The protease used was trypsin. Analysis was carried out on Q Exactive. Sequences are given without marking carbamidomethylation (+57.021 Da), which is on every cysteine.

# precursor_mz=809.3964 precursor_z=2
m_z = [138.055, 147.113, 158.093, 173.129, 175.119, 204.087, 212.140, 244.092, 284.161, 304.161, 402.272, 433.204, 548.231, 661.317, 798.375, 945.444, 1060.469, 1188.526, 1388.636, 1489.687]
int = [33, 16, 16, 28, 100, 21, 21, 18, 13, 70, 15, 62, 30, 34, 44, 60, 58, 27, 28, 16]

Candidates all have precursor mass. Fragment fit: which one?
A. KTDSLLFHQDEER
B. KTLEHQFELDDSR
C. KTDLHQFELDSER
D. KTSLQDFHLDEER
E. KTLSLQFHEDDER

Candidate D.

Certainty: 0.99
Ions assigned:
y1-NH3	158.093
y1	175.119
b2-H2O	212.140
internal QD	244.092
y2	304.161
y3	433.204
y4	548.231
y5	661.317
y6	798.375
y7	945.444
y8	1060.469
y9	1188.526
y11	1388.636
y12	1489.687